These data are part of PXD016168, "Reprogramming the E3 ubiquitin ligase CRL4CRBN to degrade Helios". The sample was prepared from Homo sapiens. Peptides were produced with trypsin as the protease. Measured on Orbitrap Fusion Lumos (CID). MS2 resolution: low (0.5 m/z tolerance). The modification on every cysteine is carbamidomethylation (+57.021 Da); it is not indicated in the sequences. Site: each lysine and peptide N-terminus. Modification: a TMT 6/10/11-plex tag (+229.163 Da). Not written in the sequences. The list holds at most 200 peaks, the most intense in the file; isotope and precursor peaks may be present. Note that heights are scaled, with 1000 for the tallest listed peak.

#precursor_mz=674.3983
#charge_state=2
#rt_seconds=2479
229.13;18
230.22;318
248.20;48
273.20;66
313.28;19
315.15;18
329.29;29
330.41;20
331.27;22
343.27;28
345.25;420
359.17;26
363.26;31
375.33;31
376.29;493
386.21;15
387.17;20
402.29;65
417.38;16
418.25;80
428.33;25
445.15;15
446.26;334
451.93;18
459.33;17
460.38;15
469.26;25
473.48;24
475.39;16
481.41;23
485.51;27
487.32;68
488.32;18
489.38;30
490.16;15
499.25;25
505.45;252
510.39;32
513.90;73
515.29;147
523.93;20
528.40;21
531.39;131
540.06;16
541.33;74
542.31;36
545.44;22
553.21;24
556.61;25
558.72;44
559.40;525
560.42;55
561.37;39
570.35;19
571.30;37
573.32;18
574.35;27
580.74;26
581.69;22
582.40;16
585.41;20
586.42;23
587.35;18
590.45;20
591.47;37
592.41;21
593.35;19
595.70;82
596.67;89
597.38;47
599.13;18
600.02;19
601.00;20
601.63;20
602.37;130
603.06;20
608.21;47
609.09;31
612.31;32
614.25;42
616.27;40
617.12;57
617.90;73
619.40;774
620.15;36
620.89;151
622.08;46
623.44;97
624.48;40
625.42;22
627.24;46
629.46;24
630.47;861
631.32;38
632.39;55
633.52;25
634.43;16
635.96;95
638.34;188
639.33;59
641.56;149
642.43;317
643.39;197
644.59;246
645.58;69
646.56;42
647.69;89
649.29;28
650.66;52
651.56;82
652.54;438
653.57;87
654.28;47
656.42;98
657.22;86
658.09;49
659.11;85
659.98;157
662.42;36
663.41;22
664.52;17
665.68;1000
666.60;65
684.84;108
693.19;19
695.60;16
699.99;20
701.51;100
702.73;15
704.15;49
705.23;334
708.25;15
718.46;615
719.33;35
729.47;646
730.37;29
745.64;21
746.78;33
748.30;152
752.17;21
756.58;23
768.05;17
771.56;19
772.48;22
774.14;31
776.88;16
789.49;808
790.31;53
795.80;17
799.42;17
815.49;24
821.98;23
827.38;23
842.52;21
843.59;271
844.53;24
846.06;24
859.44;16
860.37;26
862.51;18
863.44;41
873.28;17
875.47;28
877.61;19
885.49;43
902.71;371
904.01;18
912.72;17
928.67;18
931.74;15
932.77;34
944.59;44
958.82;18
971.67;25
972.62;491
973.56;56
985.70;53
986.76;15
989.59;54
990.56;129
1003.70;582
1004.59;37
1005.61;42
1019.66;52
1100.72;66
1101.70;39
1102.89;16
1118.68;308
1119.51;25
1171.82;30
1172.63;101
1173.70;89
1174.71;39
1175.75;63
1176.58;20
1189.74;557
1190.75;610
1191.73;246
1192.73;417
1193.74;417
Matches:
- DTLAVNEK (high)
Mods: only the fixed ones; Theoretical neutral mass: 1346.7811 Da; Organism: Homo sapiens; Neutral mass: 1346.782 Da; Order not fixed by the main ion series: none
Peak identities: 376.29 -> y1; 505.45 -> y2; 619.40 -> y3; 718.46 -> y4; 789.49 -> y5; 902.71 -> y6; 1003.70 -> y7; 345.25 -> b1; 446.26 -> b2; 559.40 -> b3; 630.47 -> b4; 729.47 -> b5; 843.59 -> b6; 972.62 -> b7; 602.37 -> y3-NH3; 772.48 -> y5-NH3; 985.70 -> y7-H2O; 428.33 -> b2-H2O; 541.33 -> b3-H2O; 418.25 -> a2; 531.39 -> a3; 701.51 -> y4-NH3 or a5; 665.68 -> parent-H2O++; 542.31 -> b3-H2O isotope; 560.42 -> b3 isotope; 631.32 -> b4 isotope; 719.33 -> y4 isotope; 730.37 -> b5 isotope; 790.31 -> y5 isotope; 844.53 -> b6 isotope; 973.56 -> b7 isotope; 986.76 -> y7-H2O isotope; 1004.59 -> y7 isotope